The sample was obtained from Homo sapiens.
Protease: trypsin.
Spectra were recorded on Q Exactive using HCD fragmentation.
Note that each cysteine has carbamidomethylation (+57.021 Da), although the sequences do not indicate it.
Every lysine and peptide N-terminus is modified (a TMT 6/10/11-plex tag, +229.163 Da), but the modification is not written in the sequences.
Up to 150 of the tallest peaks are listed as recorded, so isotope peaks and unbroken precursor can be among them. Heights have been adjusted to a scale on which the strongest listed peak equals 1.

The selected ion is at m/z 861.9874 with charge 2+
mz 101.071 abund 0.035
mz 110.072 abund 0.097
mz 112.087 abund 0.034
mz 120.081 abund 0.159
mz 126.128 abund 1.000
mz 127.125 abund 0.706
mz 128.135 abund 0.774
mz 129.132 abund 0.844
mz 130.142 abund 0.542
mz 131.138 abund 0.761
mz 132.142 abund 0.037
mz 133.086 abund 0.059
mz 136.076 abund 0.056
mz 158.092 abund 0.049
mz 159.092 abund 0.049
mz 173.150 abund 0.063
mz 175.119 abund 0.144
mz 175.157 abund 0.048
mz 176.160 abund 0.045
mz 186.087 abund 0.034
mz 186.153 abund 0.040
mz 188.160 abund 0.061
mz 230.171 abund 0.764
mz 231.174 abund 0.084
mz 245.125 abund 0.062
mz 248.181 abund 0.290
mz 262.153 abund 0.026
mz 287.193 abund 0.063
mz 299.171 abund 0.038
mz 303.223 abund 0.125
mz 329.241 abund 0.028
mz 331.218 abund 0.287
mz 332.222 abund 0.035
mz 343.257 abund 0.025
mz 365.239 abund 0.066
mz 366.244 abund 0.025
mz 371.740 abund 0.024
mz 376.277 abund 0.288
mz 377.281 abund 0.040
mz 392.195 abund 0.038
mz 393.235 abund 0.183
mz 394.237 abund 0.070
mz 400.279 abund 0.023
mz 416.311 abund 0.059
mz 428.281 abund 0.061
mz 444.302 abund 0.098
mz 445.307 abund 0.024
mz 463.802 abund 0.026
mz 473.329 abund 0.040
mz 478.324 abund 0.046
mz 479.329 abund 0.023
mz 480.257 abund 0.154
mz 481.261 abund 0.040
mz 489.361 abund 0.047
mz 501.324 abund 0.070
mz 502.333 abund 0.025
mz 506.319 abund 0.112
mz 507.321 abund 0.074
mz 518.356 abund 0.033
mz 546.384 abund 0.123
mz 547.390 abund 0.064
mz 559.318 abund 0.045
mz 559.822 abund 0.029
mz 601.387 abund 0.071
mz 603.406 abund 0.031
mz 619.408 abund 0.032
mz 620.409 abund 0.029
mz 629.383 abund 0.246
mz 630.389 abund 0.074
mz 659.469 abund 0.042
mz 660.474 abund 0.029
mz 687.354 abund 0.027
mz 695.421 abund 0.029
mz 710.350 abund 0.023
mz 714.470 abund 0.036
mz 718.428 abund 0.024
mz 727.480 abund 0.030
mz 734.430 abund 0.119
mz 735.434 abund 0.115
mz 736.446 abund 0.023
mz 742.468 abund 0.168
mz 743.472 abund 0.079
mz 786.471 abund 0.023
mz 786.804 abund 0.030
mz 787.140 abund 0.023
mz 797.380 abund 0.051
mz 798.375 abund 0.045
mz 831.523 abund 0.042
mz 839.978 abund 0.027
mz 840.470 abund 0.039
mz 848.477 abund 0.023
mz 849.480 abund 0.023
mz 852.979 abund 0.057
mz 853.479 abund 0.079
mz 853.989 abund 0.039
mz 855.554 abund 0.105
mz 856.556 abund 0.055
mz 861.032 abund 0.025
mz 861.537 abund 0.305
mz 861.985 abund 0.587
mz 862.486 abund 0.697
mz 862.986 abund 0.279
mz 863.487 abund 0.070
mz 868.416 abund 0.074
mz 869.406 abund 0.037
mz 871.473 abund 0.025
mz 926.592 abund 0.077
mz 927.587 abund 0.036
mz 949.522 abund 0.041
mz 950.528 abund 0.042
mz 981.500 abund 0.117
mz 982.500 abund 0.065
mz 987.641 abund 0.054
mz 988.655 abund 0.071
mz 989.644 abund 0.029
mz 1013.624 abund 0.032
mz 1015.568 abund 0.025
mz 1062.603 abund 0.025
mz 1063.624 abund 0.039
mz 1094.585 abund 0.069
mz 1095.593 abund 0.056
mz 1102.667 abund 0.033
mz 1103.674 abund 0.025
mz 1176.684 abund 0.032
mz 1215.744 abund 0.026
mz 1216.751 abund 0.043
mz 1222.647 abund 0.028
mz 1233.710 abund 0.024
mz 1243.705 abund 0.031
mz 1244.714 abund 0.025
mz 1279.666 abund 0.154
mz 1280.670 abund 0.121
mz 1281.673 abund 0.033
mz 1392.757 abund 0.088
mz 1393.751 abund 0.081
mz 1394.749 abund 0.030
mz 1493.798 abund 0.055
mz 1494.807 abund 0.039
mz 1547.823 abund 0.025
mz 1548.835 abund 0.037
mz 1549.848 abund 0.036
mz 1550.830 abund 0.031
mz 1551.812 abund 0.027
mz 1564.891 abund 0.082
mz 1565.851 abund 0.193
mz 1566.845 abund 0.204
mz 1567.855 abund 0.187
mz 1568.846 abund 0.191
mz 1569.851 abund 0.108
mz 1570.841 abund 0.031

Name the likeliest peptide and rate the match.
1. TIGQILASTEAFSR (secure)

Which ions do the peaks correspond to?
imm Q 101.071
imm R-NH3 112.087
imm F 120.081
reporter ion 126.128
reporter ion 127.125
reporter ion 128.135
reporter ion 129.132
reporter ion 130.142
reporter ion 131.138
reporter ion 13C 132.142
y1-NH3+ 158.092
y1+ 175.119
whole tag 230.171
whole tag 13C 231.174
y2-NH3+ 245.125
y2+ 262.153
IGQ internal 299.171
a1+ 303.223
b1+ 331.218
b1+ 13C 332.222
y3-NH3+ 392.195
a2+ 416.311
b2+ 444.302
b2+ 13C 445.307
a3+ 473.329
y4+ 480.257
y4+ 13C 481.261
b3+ 501.324
b3+ 13C 502.333
a4+ 601.387
b4+ 629.383
b4+ 13C 630.389
y6+ 710.350
a5+ 714.470
b5+ 742.468
b5+ 13C 743.472
y7+ 797.380
prec-H2O++ 852.979
prec-NH3++ 853.479
b6+ 855.554
b6+ 13C 856.556
prec++ 861.985
prec++ 13C 862.486
prec++ 13C2 862.986
prec++ 13C3 863.487
y8+ 868.416
b7+ 926.592
b7+ 13C 927.587
y9+ 981.500
y9+ 13C 982.500
b8+ 1013.624
y10+ 1094.585
y10+ 13C 1095.593
y11+ 1222.647
b10+ 1243.705
b10+ 13C 1244.714
y12+ 1279.666
y12+ 13C 1280.670
y12+ 13C2 1281.673
y13+ 1392.757
y13+ 13C 1393.751
y13+ 13C2 1394.749

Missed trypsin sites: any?
None present.

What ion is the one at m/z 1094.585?
m/z 1094.585 is assigned as y10+, that is, the last 10 residues (ILASTEAFSR), charge 1+.

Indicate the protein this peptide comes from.
Stabilin-1 (STAB1, Q9NY15), residues 508 to 521.

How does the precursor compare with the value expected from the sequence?
The error is +5.1 ppm relative to the theoretical m/z of 861.9830.